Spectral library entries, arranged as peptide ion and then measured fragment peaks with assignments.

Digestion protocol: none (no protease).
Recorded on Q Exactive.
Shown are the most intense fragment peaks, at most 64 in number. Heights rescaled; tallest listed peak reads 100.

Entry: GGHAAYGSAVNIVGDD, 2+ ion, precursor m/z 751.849
157.097 5 int VG
159.077 4 int SA
171.077 4
173.056 12 int GD
181.061 4
185.165 5 int IV-CO
199.071 5
200.139 4 int NI-CO
212.103 12
213.160 5 int IV
214.119 12 int VN
228.134 20 int NI
249.072 24 y2
252.109 11 b3
258.109 4
263.140 18
272.124 21 int VGD
279.134 4
285.155 4 int AVN
295.152 4 a4
300.119 4
306.093 19 y3
311.171 4
323.146 13 b4
327.203 16 int VNI
359.156 4
377.666 4 b9-H2O++
386.672 12 b9++
393.140 4
394.183 23 b5
405.162 25 y4
436.206 14 b10++
484.223 5 b11-H2O++
493.228 21 b11++
520.205 4
549.771 18 b12++
557.247 19 b6
614.269 4 b7
683.291 6 b8-H2O
701.303 21 b8
713.073 4
744.339 5 a9
754.329 31 b9-H2O
772.338 58 b9
773.909 5
780.919 14
781.416 39
781.919 83
837.971 8
838.463 18
843.410 4 a10
871.406 42 b10
877.469 5
893.979 14
901.991 4
902.490 22
967.428 6
967.517 10
985.449 100 b11
987.544 5
1070.535 6 a12
1081.506 10 b12-NH3
1098.535 40 b12
1115.486 5
Confidence: 99%

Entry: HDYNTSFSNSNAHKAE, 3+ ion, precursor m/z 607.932
148.060 9 y1
181.109 9
192.077 6
202.083 15 int SN
207.113 15
219.098 6 y2
253.093 75 b2
266.161 32 int HK
307.122 27 b5-H2O++
341.634 48
347.193 31 y3
350.638 26 b6-H2O++
378.685 10 y7++
410.178 11 int SNAH
416.157 41 b3
470.709 9 y9-NH3++
484.252 49 y4
530.199 38 b4
538.277 10
555.288 26 y5
613.236 31 b5-H2O
631.247 38 b5
652.316 9
669.330 10 y6
682.257 49
700.268 100 b6-H2O
718.280 43 b6
739.348 36
756.364 35 y7
847.332 15 b7-H2O
865.347 15 b7
870.409 31 y8
886.420 10
934.368 12 b8-H2O
940.414 10 y9-NH3
952.375 11 b8
957.441 41 y9
1042.521 11
1090.929 10
1104.512 9 y10
Confidence: 99%

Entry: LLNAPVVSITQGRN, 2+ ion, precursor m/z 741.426
158.093 3 int NA-CO
169.134 8 int PV-CO
173.129 3 int SI-CO
178.389 1
186.088 5 int NA
197.129 7 int PV
199.181 17 a2
201.123 3 int SI
227.102 3
227.175 15 b2
228.134 3 int LN
253.191 2
268.166 2 int APV
296.197 7 int PVV
299.172 8 int LNA
304.616 2
327.167 3
335.576 2
341.219 26 b3
346.183 3 y3
357.176 2
379.196 2
384.261 2 a4
412.255 9 b4
474.241 5 y4
492.552 2
535.801 7 y10++
575.291 14 y5
688.372 5 y6
758.377 6 y7-NH3
773.391 8
775.407 31 y7
806.874 2
857.453 2 y8-NH3
874.476 23 y8
956.551 9
973.541 7 y9
1053.571 15 y10-NH3
1070.596 100 y10
1141.634 11 y11
1255.680 11 y12
1263.598 3
Confidence: 99%

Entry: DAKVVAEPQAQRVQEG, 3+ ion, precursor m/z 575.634
159.077 5 a2
173.092 11
181.097 5
186.088 8
187.071 47 b2
198.124 8 int PQ-CO
200.103 5 int QA
209.092 4
226.118 43 int PQ
239.114 4
241.081 8
256.114 8
297.156 12 b3-H2O
315.131 10 y3-H2O
315.167 12 b3
323.647 16
337.645 8
388.170 5
392.694 4
396.225 15 b4-H2O
399.223 9 int VVAE
414.235 34 b4
426.198 7 int AEPQ
454.572 4
467.263 5
469.248 5
476.283 4
485.272 8
489.243 4
498.251 17 y9-NH3++
506.763 21 y9++
511.220 12
513.305 21 b5
515.246 9
527.318 14
542.293 5
555.336 4
571.284 4 y10++
583.332 12
586.308 12
588.310 20 y5
613.339 5
614.313 17
672.308 9
695.373 23 b7-H2O
711.882 5
712.379 26
713.383 65 b7
716.370 42 y6
725.876 15
747.400 19
760.908 4 b14++
761.398 36 y14-NH3++
770.378 12 y7-NH3
787.406 100 y7
808.442 8
823.406 4
843.357 12
872.419 4
880.465 5
898.436 28 y8-NH3
915.464 25 y8
995.496 4 y9-NH3
1012.516 18 y9
Confidence: 99%

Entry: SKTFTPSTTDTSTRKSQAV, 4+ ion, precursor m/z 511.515
155.082 10
157.097 16
167.082 9
175.119 28
185.093 9
199.108 9 b2-NH3
216.134 10 b2
221.128 24
227.103 8
239.114 6
246.645 19
249.123 7
260.150 7
284.125 7
288.654 21
298.170 11
307.175 18
313.188 10
313.390 6
348.693 6
356.188 26
357.699 20
375.235 35
385.171 6
403.170 6
450.207 7
458.226 8
462.730 20
466.982 20
468.769 8
470.745 35
476.284 100
477.235 6
489.275 10 y9++
490.253 22
499.258 79
503.266 7
545.770 9
547.289 29
554.774 37
563.778 7
565.300 10 b5
583.282 11
588.306 8 y11-H2O++
589.282 39
596.341 10
597.309 41 y11++
613.343 56
639.329 7
643.355 9
647.831 36 y12++
664.827 18
682.845 7
691.349 37 y13++
696.340 10
714.388 30
739.876 20 y14++
742.345 9
769.339 10
825.427 9
843.431 29
876.493 10 y8
977.538 21 y9
1092.565 10 y10
Confidence: 99%